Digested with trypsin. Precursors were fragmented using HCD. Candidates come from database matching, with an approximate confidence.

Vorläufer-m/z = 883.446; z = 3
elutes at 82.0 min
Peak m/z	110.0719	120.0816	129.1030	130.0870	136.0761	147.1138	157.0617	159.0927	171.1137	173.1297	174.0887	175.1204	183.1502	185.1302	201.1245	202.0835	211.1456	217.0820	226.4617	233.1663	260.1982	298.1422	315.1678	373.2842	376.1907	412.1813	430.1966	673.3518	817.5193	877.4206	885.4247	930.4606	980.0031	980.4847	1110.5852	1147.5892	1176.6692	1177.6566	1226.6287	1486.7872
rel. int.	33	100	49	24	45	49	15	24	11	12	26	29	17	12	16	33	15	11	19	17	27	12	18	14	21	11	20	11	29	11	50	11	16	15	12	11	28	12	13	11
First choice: NSLDFIVDTASGDHPFDPYLALLK, probable, 90%
Formula: C122H182N28O38
Share of listed intensity explained: 68%
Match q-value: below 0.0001
Stretches of unproven order: N1-S2, F5-I6, D8-H14, P15-D17, P18-A21
Labelled peaks: y1 (147.1138), y2 (260.1982), y3 (373.2842), y7 (817.5193), y10 (1176.6692), y17²⁺ (930.4606), y18²⁺ (980.0031), b2 (202.0835), b3 (315.1678), b4 (430.1966), y1-H2O (129.1030), y1-NH3 (130.0870), b3-NH3 (298.1422), b4-H2O (412.1813), a2 (174.0887), int(SL-CO) (173.1297), int(LA) (185.1302), int(SL) (201.1245), int(DT) (217.0820), int(LDF) (376.1907), imm H (110.0719), imm F (120.0816), imm Y (136.0761)